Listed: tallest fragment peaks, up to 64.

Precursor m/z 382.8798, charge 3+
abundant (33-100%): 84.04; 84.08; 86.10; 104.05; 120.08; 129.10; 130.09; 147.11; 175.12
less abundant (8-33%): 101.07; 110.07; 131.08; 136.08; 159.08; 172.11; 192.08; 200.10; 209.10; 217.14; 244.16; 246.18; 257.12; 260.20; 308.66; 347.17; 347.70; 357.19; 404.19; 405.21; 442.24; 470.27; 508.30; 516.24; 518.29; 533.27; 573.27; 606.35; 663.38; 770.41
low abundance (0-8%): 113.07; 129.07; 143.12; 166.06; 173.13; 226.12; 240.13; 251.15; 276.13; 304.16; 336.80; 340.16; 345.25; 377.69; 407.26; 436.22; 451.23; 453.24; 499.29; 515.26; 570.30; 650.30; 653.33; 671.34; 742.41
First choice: MIRGDAGTVVK - very high, 99%
Modifications: none
Elemental formula: C48H87N15O15S
Protein match: PDZ domain-containing protein (NITMOv2_0141, A0A0K2G6I2)
Location: 105-115
Species: Nitrospira moscoviensis
Order taken from the database: I2-D5, A6-T8
Assigned peaks:
imm(K-NH3): 84.08
imm(L/I): 86.10
imm(M): 104.05
y1-H2O: 129.10
y1-NH3: 130.09
y1: 147.11
y3^2: 173.13
a2: 217.14
y2: 246.18
y3: 345.25
internal IRGD: 442.24
b9^2: 451.23
y10-H2O^2: 499.29
y10^2: 508.30
b5: 573.27
Probably mixed in: KNNIFQTER, 3+, precursor 383.87. Ions: y1 175.12, y2 304.16, b3 357.19, y3 405.21, b4 470.27, y4 533.27

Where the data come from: In terms of species, the sample is from Nitrospira moscoviensis. Sample details: run type: fraction series; strain: M-1; genome: NZ_CP011801.1; material: cells; medium: NOB mineral salts medium with nitrite; setting: membrane bioreactor, steady state; extract: soluble protein fraction, high pH reversed-phase fractionated; fraction: high pH fraction 3. Enzyme used for proteolysis: trypsin. Measured on Q Exactive.